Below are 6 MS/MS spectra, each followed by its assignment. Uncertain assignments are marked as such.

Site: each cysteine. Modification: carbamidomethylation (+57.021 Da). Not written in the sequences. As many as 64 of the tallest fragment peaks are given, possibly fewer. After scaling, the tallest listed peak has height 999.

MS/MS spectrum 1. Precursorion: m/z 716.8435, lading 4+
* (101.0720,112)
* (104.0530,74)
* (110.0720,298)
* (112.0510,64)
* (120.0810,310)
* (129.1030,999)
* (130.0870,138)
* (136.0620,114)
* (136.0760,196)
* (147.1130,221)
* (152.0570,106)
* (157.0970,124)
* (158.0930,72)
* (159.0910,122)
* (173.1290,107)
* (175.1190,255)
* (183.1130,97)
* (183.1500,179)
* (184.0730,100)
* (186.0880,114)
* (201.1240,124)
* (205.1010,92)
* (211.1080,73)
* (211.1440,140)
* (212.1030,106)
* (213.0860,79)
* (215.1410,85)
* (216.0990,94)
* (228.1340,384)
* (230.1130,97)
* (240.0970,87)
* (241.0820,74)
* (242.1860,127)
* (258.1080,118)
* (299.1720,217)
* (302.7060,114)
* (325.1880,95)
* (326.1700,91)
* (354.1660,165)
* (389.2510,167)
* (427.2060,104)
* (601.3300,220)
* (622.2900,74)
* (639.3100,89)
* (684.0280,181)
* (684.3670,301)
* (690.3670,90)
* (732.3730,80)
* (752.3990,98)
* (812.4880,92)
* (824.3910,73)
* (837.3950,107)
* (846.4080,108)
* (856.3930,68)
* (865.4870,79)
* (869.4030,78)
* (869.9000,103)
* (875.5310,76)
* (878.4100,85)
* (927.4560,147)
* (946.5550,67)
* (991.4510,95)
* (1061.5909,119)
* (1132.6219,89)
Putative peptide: QELANTLLKPS(+79.97)TSSSHVNEM(+15.99)PDLTR
Estimated confidence: very low
Other candidates: QELANTLLKPSTS(+79.97)SSHVNEM(+15.99)PDLTR [very low]; QELANT(+79.97)LLKPSTSSSHVNEM(+15.99)PDLTR [very low]; QELANTLLKPSTSSS(+79.97)HVNEM(+15.99)PDLTR [very low]
Fragment ions under the best match:
| m/z | ion |
|---|---|
| 175.1190 | y_1 |
| 389.2510 | y_3 |
| 601.3300 | y_5 |
| 991.4510 | y_8 |
| 258.1080 | b_2 |
| 158.0930 | y_1-NH3 |
| 684.3670 | y_6-CH4SO |
| 927.4560 | y_8-CH4SO |
| 878.4100 | y_16-H3PO4++ |
| 240.0970 | b_2-H2O |
| 241.0820 | b_2-NH3 |
| 354.1660 | b_3-NH3 |
| 639.3100 | b_6-H2O |
| 752.3990 | b_7-H2O |
| 101.0720 | a_1 |
| 230.1130 | a_2 |
| 299.1720 | LAN internal |
| 326.1700 | PDL internal |
| 104.0530 | imm M |
| 110.0720 | imm H |

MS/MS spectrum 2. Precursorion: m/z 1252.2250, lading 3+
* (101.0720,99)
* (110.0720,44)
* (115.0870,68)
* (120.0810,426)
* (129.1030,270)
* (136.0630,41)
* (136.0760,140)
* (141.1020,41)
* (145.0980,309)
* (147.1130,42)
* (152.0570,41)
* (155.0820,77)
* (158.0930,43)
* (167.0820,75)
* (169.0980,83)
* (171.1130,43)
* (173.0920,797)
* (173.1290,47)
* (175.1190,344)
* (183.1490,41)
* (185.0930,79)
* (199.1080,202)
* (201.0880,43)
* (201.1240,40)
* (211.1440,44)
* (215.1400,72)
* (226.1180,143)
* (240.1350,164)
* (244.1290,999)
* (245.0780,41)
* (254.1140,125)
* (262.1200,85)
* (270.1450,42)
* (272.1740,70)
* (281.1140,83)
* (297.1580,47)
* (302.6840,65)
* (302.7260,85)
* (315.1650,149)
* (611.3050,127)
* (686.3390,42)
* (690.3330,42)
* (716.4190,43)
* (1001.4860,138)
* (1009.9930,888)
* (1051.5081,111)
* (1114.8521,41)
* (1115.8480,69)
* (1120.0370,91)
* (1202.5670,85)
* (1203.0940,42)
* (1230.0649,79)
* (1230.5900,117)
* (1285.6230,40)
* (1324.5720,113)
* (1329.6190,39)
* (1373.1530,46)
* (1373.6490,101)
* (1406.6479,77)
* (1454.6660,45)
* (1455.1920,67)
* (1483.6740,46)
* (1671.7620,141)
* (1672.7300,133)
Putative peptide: TAAAPSSYYSAQGYHT(+79.97)PPRGQPSSSLYNVMSNER
Estimated confidence: high
Theoretical neutral mass: 3753.6519 Da
Explained intensity: 65%
Fragment ions:
| m/z | ion |
|---|---|
| 175.1190 | y_1 |
| 1483.6740 | y_13 |
| 1009.9930 | y_18++ |
| 173.0920 | b_2 |
| 244.1290 | b_3 |
| 315.1650 | b_4 |
| 158.0930 | y_1-NH3 |
| 1001.4860 | y_18-NH3++ |
| 1051.5081 | y_19-H3PO4++ |
| 1120.0370 | y_20-H3PO4++ |
| 1230.0649 | y_22-H3PO4++ |
| 1329.6190 | y_24-H3PO4++ |
| 1373.1530 | y_25-H3PO4++ |
| 1454.6660 | y_26-H3PO4++ |
| 1671.7620 | y_30-H3PO4++ |
| 155.0820 | b_2-H2O |
| 226.1180 | b_3-H2O |
| 297.1580 | b_4-H2O |
| 145.0980 | a_2 |
| 141.1020 | AP-CO internal |
| 167.0820 | PS-H2O internal |
| 169.0980 | AP internal |
| 173.1290 | SL-CO internal |
| 185.0930 | PS internal |
| 201.1240 | SL internal |
| 240.1350 | AAP internal |
| 101.0720 | imm Q |
| 110.0720 | imm H |
| 136.0760 | imm Y |
| 1373.6490 | y_25-H3PO4++ M+1 |

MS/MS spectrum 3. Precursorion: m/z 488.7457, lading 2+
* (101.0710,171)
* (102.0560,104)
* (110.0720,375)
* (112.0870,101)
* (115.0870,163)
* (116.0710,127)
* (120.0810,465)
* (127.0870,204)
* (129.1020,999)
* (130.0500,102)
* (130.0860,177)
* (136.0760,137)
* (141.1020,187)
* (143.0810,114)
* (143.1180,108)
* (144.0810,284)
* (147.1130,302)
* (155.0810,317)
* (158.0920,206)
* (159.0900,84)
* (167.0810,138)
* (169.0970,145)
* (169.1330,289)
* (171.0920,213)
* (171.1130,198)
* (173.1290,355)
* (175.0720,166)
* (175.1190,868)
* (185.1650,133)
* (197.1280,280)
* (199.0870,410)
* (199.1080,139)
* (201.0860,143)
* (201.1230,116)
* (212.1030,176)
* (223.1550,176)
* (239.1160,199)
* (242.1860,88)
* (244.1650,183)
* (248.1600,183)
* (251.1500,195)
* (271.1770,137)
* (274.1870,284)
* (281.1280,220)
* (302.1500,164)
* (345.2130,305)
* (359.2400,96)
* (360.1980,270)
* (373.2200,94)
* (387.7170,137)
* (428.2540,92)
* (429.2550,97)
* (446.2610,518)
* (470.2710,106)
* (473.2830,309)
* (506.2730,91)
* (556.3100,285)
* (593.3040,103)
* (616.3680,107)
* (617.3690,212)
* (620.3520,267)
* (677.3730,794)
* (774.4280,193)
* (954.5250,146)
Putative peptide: DSPGFLANR
Estimated confidence: very high
Theoretical neutral mass: 975.4774 Da
Explained intensity: 27%
Fragment ions:
| m/z | ion |
|---|---|
| 175.1190 | y_1 |
| 360.1980 | y_3 |
| 473.2830 | y_4 |
| 620.3520 | y_5 |
| 677.3730 | y_6 |
| 774.4280 | y_7 |
| 387.7170 | y_7++ |
| 158.0920 | y_1-NH3 |
| 175.0720 | a_2 |
| 302.1500 | PGF internal |
| 112.0870 | imm R-NH3 |
| 120.0810 | imm F |

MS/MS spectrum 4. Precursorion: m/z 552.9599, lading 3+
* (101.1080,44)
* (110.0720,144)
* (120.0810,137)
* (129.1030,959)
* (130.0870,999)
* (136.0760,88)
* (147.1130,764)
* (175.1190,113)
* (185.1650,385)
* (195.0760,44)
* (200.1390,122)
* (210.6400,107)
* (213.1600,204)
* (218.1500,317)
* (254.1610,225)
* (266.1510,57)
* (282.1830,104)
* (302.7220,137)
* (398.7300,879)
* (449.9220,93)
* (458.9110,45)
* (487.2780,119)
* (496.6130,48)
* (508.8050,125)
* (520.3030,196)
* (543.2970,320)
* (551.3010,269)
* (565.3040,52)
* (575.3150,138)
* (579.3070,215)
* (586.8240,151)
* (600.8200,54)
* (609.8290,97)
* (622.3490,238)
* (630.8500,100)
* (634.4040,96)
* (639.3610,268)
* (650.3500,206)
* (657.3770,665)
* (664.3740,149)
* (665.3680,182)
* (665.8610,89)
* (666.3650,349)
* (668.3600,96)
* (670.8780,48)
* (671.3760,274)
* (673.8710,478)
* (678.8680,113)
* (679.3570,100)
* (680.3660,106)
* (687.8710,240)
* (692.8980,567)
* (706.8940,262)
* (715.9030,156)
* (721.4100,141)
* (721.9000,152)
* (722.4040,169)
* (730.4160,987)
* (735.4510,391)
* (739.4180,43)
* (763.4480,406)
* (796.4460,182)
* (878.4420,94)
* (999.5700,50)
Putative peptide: VLS(+79.97)PVREPRPPMAK
Estimated confidence: very high
Theoretical neutral mass: 1655.8582 Da
Explained intensity: 59%
Fragment ions:
| m/z | ion |
|---|---|
| 147.1130 | y_1 |
| 218.1500 | y_2 |
| 543.2970 | y_5 |
| 796.4460 | y_7 |
| 398.7300 | y_7++ |
| 639.3610 | y_11++ |
| 213.1600 | b_2 |
| 129.1030 | y_1-H2O |
| 130.0870 | y_1-NH3 |
| 200.1390 | y_2-H2O |
| 630.8500 | y_11-NH3++ |
| 673.8710 | y_12-H3PO4++ |
| 730.4160 | y_13-H3PO4++ |
| 282.1830 | b_3-H3PO4 |
| 634.4040 | b_6-H3PO4 |
| 763.4480 | b_7-H3PO4 |
| 508.8050 | b_9-H3PO4++ |
| 671.3760 | b_12-H3PO4++ |
| 706.8940 | b_13-H3PO4++ |
| 185.1650 | a_2 |
| 520.3030 | prec-H3PO4+++ |
| 254.1610 | PR internal |
| 579.3070 | PRPPM internal |
| 101.1080 | imm K |

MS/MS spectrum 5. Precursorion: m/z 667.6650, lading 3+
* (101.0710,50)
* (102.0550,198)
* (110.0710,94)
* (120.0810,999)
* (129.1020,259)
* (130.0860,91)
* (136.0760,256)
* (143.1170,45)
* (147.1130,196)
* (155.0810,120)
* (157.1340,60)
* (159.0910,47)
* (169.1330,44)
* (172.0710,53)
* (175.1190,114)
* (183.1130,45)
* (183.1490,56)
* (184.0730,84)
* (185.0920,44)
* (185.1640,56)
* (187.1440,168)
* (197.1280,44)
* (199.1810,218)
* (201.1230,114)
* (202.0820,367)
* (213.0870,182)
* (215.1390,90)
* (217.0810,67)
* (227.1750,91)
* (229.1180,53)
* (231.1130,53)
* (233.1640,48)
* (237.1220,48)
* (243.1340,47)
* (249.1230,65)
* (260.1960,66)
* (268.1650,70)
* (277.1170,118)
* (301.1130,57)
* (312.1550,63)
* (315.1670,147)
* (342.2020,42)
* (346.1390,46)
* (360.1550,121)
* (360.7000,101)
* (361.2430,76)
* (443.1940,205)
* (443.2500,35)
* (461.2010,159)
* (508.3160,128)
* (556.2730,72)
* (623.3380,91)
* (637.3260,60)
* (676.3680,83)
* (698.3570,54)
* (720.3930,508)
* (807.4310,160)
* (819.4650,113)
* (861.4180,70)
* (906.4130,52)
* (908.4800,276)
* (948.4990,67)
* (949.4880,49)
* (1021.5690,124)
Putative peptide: LLDTYGNEFEVPDFTIK
Estimated confidence: very high
Theoretical neutral mass: 1999.9779 Da
Explained intensity: 65%
Fragment ions:
| m/z | ion |
|---|---|
| 147.1130 | y_1 |
| 260.1960 | y_2 |
| 361.2430 | y_3 |
| 508.3160 | y_4 |
| 623.3380 | y_5 |
| 720.3930 | y_6 |
| 360.7000 | y_6++ |
| 819.4650 | y_7 |
| 948.4990 | y_8 |
| 227.1750 | b_2 |
| 342.2020 | b_3 |
| 443.2500 | b_4 |
| 906.4130 | b_8 |
| 129.1020 | y_1-H2O |
| 130.0860 | y_1-NH3 |
| 199.1810 | a_2 |
| 169.1330 | VP-CO internal |
| 172.0710 | GN internal |
| 185.0920 | PD-CO internal |
| 187.1440 | TI-CO internal |
| 197.1280 | VP internal |
| 201.1230 | LD-CO internal |
| 213.0870 | PD internal |
| 215.1390 | TI internal |
| 217.0810 | DT internal |
| 229.1180 | LD internal |
| 231.1130 | FT-H2O internal |
| 249.1230 | FT internal |
| 277.1170 | EF internal |
| 301.1130 | GNE internal |
| 312.1550 | VPD internal |
| 360.1550 | PDF internal |
| 461.2010 | PDFT internal |
| 102.0550 | imm E |
| 120.0810 | imm F |
| 136.0760 | imm Y |

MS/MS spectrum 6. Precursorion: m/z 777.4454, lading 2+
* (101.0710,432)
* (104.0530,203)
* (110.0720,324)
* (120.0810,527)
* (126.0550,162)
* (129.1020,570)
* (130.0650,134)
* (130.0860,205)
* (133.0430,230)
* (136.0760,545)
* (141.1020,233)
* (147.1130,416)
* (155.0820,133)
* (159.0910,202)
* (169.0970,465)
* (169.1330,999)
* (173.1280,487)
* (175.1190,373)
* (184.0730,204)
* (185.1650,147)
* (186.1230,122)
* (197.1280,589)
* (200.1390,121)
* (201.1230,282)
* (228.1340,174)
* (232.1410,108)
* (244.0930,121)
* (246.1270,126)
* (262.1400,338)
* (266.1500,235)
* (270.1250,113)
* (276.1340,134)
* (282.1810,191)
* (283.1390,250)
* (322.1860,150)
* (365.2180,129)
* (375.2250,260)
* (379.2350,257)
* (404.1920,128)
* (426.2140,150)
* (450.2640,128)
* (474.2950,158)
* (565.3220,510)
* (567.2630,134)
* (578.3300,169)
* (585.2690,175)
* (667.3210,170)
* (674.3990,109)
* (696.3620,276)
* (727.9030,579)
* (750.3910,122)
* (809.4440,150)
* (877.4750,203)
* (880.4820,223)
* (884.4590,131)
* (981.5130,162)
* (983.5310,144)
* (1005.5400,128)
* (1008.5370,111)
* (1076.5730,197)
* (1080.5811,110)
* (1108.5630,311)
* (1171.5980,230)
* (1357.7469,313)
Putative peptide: VPPALAQFQQVLDK
Estimated confidence: high
Theoretical neutral mass: 1552.8613 Da
Explained intensity: 45%
Fragment ions:
| m/z | ion |
|---|---|
| 147.1130 | y_1 |
| 262.1400 | y_2 |
| 375.2250 | y_3 |
| 474.2950 | y_4 |
| 877.4750 | y_7 |
| 1005.5400 | y_8 |
| 1076.5730 | y_9 |
| 1357.7469 | y_12 |
| 727.9030 | y_13++ |
| 197.1280 | b_2 |
| 365.2180 | b_4 |
| 1080.5811 | b_10 |
| 129.1020 | y_1-H2O |
| 130.0860 | y_1-NH3 |
| 169.1330 | a_2 |
| 266.1500 | PPA internal |
| 282.1810 | PAL internal |
| 379.2350 | PPAL internal |
| 404.1920 | QFQ internal |
| 578.3300 | PPALAQ internal |
| 101.0710 | imm Q |
| 120.0810 | imm F |

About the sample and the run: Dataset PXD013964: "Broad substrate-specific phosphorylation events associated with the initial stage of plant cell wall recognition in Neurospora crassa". Organism: Neurospora crassa. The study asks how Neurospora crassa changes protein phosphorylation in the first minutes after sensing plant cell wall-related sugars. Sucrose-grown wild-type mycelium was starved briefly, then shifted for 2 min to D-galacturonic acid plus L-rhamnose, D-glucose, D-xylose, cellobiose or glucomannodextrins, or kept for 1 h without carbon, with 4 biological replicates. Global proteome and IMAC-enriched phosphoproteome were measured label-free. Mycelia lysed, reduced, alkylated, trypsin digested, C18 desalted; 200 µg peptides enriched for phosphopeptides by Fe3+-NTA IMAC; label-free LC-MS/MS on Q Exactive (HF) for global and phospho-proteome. The proteins underwent trypsin digestion.